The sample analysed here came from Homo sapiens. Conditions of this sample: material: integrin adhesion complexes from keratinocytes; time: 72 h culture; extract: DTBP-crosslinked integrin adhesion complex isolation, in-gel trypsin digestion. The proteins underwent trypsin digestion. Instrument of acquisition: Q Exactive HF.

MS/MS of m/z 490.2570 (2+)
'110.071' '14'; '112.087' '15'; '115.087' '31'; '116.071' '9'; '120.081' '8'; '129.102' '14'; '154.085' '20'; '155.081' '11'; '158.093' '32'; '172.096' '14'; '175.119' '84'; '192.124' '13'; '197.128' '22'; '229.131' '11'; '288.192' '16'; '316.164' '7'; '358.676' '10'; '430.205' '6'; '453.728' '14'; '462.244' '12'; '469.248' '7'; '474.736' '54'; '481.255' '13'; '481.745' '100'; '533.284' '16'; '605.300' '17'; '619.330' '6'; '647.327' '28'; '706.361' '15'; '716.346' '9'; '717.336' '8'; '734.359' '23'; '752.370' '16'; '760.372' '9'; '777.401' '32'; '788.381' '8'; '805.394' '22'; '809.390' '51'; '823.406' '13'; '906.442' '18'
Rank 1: R(me)GFSANSAR
Estimated confidence: 0.90
Alternatives: none found
PTMs: methylation on R1
Bond coverage: 8 of 8
Precursor neutral mass: 978.499 Da
Order not fixed by the main ion series: none
Fragment assignments:
481.745: parent-NH3 2+
175.119: y1
809.390: y8
777.401: a8
158.093: y1-NH3
647.327: b6
734.359: b7
805.394: b8
605.300: y6
752.370: y7
533.284: b5
706.361: a7
112.087: imm R-NH3
481.255: parent-H2O 2+
462.244: b4
229.131: y2-NH3
358.676: b7-H2O 2+
716.346: b7-H2O
717.336: b7-NH3
120.081: imm F
316.164: y3-NH3
619.330: a6
430.205: y4-NH3